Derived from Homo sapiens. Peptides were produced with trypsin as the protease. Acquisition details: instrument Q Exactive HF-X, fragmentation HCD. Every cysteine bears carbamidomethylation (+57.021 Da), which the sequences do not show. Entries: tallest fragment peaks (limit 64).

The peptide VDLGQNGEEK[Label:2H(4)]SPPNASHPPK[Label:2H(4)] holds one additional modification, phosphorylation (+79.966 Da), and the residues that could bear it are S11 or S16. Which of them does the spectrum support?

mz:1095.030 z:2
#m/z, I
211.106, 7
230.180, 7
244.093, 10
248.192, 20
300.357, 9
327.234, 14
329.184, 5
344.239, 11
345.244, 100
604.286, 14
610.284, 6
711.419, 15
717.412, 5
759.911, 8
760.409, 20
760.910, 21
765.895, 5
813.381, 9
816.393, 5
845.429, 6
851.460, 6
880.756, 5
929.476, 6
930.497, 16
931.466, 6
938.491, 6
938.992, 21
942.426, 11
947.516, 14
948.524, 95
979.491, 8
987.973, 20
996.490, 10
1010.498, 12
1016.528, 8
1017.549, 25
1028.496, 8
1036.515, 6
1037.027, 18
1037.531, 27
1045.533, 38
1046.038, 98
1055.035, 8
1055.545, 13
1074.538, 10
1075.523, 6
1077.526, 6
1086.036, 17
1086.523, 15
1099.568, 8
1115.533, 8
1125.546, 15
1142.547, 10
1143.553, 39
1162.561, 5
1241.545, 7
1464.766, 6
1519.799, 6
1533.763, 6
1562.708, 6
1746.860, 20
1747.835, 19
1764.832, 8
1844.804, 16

Position of the modification: S11. Written out: VDLGQNGEEK[Label:2H(4)]S[Phospho]PPNASHPPK[Label:2H(4)]. S11 accounts for y8+ at 851.460, y9+ at 948.524 and b11+ at 1241.545, which S16 cannot do.

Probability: 95%
Peak assignments:
* 248.192 = y2+
* 345.244 = y3+
* 851.460 = y8+
* 948.524 = y9+
* 1115.533 = y10+
* 987.973 = y18++
* 813.381 = b8+
* 942.426 = b9+
* 1074.538 = b10+
* 1241.545 = b11+
* 1844.804 = b17+
* 230.180 = y2-H2O+
* 327.234 = y3-H2O+
* 930.497 = y9-H2O+
* 1017.549 = y10-H3PO4+
* 1464.766 = y14-H3PO4+
* 938.992 = y18-H3PO4++
* 996.490 = y19-H3PO4++
* 610.284 = b6-NH3+
* 1143.553 = b11-H3PO4+
* 1746.860 = b17-H3PO4+
* 1046.038 = precursor-H3PO4++
* 1086.036 = precursor-H2O++
* 1086.523 = precursor-NH3++
* 604.286 = PPNASH internal